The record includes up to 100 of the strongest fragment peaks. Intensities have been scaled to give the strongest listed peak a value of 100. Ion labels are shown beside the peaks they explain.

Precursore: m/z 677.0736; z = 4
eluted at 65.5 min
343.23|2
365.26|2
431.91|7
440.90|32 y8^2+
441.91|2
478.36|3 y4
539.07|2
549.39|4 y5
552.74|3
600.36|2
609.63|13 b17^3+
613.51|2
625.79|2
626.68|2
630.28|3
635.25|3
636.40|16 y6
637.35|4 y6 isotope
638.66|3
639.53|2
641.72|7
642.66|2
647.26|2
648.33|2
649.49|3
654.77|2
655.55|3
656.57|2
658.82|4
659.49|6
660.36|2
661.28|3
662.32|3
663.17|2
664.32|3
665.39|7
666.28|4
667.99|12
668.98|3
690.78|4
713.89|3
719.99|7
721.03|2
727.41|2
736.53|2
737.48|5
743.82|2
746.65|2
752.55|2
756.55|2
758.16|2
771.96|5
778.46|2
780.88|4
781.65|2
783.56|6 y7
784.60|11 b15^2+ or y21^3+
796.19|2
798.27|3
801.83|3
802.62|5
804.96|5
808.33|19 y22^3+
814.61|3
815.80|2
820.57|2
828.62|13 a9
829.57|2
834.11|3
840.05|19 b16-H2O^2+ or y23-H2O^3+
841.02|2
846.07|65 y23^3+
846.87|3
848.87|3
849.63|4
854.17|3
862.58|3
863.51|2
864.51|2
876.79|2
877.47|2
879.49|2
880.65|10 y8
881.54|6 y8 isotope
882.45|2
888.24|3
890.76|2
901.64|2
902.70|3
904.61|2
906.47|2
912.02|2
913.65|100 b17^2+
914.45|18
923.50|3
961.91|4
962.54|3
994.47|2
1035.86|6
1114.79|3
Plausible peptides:
#1 GILADGEEAERHSSDEEPFSALAFK 99%
Calculated monoisotopic mass: 2704.2617 Da
Precursor mass error: +1.3 ppm
Share of listed intensity explained: 55%
Source protein: Elongation factor G (fusA, Q18CF4)
Residues: 289-313

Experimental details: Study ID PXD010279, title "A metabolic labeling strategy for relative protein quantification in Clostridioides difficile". The sample under study is from Clostridioides difficile 630. Sample conditions: strain: 630Δerm; material: cells; extract: cytosolic protein fraction; medium: brain heart infusion (BHI) complex medium; time: late exponential phase; internal standard: 15N-labelled cells grown on 15N-CDCM. The proteins underwent trypsin digestion. Peptides were fragmented with CID and the spectra were recorded on LTQ Orbitrap Velos. Fragment masses are of low resolution, good to about 0.5 m/z.